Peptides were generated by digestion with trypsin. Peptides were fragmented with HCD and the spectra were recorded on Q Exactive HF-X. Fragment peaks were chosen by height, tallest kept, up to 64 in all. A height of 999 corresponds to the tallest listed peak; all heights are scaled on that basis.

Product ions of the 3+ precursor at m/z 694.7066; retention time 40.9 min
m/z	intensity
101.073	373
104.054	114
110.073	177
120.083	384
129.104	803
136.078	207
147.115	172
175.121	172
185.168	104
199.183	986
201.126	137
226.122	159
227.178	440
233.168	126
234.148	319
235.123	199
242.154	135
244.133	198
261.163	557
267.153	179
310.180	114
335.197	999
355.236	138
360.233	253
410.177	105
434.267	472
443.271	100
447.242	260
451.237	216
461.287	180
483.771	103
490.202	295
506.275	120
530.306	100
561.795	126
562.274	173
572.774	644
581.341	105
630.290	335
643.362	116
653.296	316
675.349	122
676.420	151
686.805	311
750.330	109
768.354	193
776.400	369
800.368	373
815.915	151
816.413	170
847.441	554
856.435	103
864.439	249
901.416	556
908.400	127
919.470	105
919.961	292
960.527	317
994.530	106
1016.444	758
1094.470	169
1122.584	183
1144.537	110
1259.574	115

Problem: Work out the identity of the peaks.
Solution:
y1 +K	147.115
y2 +Y	310.180
y3 +H	447.242
y4 +D	562.274
y5 +L	675.349
y6 +T	776.400
y7 +A	847.441
y8 +I	960.527
y13^2+	815.915
y14^2+ +P	864.439
b2 +II	227.178
b3 +Q	355.236
b8	994.530
b9 +Q	1122.584
b9^2+	561.795
y1-H2O	129.104
y15-H2O^2+	919.470
y15-NH3^2+	919.961
a2	199.183
int. PHQNYQ	768.354
Imm-Q	101.073
Imm-H	110.073
Imm-Y	136.078
y13^2+ isotope	816.413

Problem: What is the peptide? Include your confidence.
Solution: IIQPHQNYQIATLDHYK
Posterior probability: 99%
Alternatives: none close

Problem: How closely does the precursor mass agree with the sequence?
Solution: The mass error is +13.7 ppm, as the calculated m/z is 694.6971.

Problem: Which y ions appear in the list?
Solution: y1, y2, y3, y4, y5, y6, y7, y8, y13 and y14.

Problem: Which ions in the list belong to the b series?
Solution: b2, b3, b8 and b9.

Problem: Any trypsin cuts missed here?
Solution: Missed cleavages: none.